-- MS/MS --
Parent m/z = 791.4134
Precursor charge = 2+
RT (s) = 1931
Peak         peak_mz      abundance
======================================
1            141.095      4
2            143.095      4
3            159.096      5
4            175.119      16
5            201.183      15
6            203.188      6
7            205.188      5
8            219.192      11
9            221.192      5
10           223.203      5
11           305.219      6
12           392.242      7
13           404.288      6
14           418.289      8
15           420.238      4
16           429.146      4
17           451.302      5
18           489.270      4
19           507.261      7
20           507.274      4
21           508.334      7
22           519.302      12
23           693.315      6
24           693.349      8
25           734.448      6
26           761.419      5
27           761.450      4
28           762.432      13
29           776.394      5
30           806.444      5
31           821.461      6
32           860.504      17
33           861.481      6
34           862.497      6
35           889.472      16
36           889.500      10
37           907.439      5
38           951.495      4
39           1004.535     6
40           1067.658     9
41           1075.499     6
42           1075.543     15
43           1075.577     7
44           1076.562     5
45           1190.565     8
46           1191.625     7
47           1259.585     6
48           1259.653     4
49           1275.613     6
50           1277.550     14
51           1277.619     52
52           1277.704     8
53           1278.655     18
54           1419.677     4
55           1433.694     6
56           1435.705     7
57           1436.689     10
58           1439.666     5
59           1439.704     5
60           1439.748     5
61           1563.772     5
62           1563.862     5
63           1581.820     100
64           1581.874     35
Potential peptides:
#1 [iTRAQ8plex]-SDADITWNSLR (prob. 99%)
Mods: an iTRAQ 8-plex tag on the N-terminus
Precursor error: +1.3 ppm
Explained intensity: 40%
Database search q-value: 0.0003
Protein: Lactotransferrin (LTF, A0ABI7ZHK1)
Residues: 461-471
Residues the ladder does not order: T6-W7, N8-L10
Identified fragments: 175.12 [y1]; 392.24 [b1]; 489.27 [y4]; 507.27 [b2]; 693.35 [b4]; 776.39 [y6]; 889.47 [b6-H2O]; 889.50 [y7]; 1004.54 [y8]; 1075.54 [y9]; 1190.57 [y10]; 1277.62 [b9-NH3]; 1581.82 [p]

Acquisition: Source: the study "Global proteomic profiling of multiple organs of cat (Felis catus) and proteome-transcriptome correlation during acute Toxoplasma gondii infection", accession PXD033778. The sample under study is from Felis catus. Sample conditions: time: 7 days post-infection. Cleavage enzyme: trypsin. Recorded on TripleTOF 5600.